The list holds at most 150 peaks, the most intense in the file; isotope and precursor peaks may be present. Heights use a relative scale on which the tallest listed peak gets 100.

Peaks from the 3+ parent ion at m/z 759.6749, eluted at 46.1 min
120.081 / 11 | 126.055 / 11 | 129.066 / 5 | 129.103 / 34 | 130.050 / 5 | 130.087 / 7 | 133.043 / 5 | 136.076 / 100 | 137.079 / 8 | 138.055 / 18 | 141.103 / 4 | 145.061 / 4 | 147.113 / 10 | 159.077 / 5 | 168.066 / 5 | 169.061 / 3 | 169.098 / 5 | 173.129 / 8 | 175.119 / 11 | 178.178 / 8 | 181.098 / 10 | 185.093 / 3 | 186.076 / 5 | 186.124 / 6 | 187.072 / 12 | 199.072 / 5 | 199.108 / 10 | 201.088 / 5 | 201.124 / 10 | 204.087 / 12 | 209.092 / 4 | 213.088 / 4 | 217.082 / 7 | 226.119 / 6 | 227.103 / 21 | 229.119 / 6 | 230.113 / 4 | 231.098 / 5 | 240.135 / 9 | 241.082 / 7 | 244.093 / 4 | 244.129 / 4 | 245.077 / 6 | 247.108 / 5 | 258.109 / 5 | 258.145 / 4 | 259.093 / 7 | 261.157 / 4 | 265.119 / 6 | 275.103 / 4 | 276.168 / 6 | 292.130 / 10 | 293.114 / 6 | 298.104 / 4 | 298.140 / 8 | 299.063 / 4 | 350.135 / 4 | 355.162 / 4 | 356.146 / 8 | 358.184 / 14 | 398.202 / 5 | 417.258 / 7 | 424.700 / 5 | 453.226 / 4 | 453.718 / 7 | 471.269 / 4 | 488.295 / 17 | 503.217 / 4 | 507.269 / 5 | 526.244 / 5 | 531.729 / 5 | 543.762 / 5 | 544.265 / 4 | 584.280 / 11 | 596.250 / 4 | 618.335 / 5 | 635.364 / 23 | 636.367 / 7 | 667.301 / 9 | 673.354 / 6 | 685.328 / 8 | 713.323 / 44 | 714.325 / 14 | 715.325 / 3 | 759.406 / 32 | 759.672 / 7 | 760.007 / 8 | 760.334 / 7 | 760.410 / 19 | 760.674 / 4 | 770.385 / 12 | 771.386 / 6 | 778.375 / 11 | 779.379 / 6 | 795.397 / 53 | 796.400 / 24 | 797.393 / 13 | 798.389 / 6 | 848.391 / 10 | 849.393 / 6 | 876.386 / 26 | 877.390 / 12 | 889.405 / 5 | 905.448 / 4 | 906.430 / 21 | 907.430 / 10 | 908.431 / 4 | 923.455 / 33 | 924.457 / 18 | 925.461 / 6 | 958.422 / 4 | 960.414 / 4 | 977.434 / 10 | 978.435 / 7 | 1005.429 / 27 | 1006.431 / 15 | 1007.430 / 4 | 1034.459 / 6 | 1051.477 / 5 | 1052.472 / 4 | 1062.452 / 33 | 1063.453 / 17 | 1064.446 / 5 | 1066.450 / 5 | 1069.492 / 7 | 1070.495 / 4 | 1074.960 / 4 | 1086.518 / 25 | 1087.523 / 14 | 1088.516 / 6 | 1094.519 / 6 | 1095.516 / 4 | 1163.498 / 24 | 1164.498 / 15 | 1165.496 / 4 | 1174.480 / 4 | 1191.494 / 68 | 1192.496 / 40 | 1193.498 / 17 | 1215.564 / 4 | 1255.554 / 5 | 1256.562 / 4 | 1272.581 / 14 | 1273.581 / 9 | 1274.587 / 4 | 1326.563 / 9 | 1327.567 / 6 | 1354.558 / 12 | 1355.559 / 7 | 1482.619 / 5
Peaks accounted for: 120.081 Imm-F; 129.103 y1-H2O; 130.087 y1-NH3; 133.043 Imm-C(cam); 136.076 Imm-Y; 137.079 Imm-Y 13C; 145.061 b2; 147.113 y1; 159.077 internal EG-CO; 169.061 internal EG-H2O; 187.072 internal EG; 199.108 internal PE-CO; 209.092 internal PE-H2O; 227.103 internal PE; 231.098 internal EE-CO; 241.082 internal EE-H2O; 244.129 y2-NH3; 259.093 internal EE; 261.157 y2; 265.119 internal EY-CO; 275.103 internal EY-H2O; 292.130 internal YQ; 293.114 internal EY; 350.135 internal YEG; 356.146 internal PEE; 358.184 b4; 398.202 y6++; 417.258 y3; 453.718 y7-NH3++; 471.269 y4-NH3; 488.295 y4; 503.217 b9++; 531.729 b10++; 543.762 y8++; 544.265 y8++ 13C; 584.280 b6; 596.250 b11++; 618.335 y5-NH3; 635.364 y5; 636.367 y5 13C; 685.328 a7; 713.323 b7; 714.325 b7 13C; 715.325 b7 13C2; 759.672 parent+++; 760.007 parent+++ 13C; 778.375 y6-NH3; 779.379 y6-NH3 13C; 795.397 y6; 796.400 y6 13C; 848.391 a8; 849.393 a8 13C; 876.386 b8; 877.390 b8 13C; 906.430 y7-NH3; 907.430 y7-NH3 13C; 908.431 y7-NH3 13C2; 923.455 y7; 924.457 y7 13C; 925.461 y7 13C2; 960.414 y15++; 977.434 a9; 978.435 a9 13C; 1005.429 b9; 1006.431 b9 13C; 1007.430 b9 13C2; 1034.459 a10; 1062.452 b10; 1063.453 b10 13C; 1069.492 y8-NH3; 1070.495 y8-NH3 13C; 1086.518 y8; 1087.523 y8 13C; 1163.498 a11; 1164.498 a11 13C; 1165.496 a11 13C2; 1191.494 b11; 1192.496 b11 13C; 1193.498 b11 13C2; 1215.564 y9; 1255.554 y10-NH3; 1256.562 y10-NH3 13C; 1272.581 y10; 1273.581 y10 13C; 1274.587 y10 13C2; 1326.563 a12; 1327.567 a12 13C; 1354.558 b12; 1355.559 b12 13C; 1482.619 b13
Proposed sequence: SGGRPEEYEGEYQC[Carbamidomethyl]FARNK
Confidence in the match: 99%
Next best: -
PTMs: carbamidomethylation on C14
Formula: C96H141N29O34S
Monoisotopic mass: 2275.9916 Da
Explained intensity: 74%
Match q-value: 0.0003
Precursor neutral mass: 2276.003 Da

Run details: Digestion was done with trypsin. Acquired on Orbitrap Fusion Lumos with HCD.